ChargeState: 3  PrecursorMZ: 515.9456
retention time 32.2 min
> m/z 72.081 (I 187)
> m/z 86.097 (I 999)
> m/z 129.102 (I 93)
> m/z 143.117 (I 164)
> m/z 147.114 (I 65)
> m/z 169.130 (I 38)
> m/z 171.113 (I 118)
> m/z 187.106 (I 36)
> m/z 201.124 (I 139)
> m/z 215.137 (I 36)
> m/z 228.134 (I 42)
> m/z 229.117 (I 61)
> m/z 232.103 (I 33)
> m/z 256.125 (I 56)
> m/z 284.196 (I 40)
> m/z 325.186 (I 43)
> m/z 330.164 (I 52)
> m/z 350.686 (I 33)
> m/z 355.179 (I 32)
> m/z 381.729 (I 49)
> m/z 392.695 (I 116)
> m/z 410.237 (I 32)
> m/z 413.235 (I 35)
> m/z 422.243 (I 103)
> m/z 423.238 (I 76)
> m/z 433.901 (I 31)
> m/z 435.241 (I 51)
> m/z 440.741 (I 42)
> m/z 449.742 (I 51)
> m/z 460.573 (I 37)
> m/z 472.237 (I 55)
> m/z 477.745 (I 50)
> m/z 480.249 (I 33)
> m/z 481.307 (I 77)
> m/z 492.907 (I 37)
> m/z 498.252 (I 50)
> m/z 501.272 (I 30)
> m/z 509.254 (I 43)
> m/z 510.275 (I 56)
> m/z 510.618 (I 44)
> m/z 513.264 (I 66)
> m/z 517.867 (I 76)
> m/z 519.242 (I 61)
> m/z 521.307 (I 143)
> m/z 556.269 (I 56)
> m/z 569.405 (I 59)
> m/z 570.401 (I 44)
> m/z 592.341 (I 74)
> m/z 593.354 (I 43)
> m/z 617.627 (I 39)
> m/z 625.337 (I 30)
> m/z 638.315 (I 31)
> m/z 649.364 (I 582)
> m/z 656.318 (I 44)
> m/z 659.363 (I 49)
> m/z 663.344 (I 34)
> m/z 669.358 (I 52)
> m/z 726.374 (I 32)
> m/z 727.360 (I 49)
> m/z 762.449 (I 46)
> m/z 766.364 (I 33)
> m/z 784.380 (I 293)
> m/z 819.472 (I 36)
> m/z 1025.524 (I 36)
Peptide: DLKDPSAGLGAVGAFK, probability 99%
Chemical formula: C69H112N18O22 | Explained intensity: 72% | Bond coverage: 10 of 15 | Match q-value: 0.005 | Specificity: one end was not made by the enzyme
Ion assignments: 72.081 imm. V; 86.097 imm. L/I; 129.102 y1-H2O; 143.117 int(GL-CO); 147.114 y1; 171.113 int(GL); 201.124 a2; 228.134 int(GLG); 229.117 b2; 325.186 y7^2; 355.179 b7-H2O^2; 381.729 y8^2; 392.695 b8^2; 410.237 y9^2; 422.243 y4; 472.237 b4; 477.745 b10^2; 510.275 precursor-NH3^3; 513.264 b11^2; 521.307 y5; 592.341 y6; 638.315 b6-H2O; 649.364 y7; 656.318 b6; 659.363 y14^2; 727.360 b7; 762.449 y8; 766.364 b8-H2O; 784.380 b8; 819.472 y9; 1025.524 b11

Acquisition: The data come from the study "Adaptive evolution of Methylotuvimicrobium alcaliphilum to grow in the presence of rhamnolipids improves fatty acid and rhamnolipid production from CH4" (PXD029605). The material is from Methylotuvimicrobium alcaliphilum 20Z. Sample conditions: material: cells; medium: Pi medium with methane. The digest was prepared with trypsin. MS used: 6550 iFunnel Q-TOF LC/MS.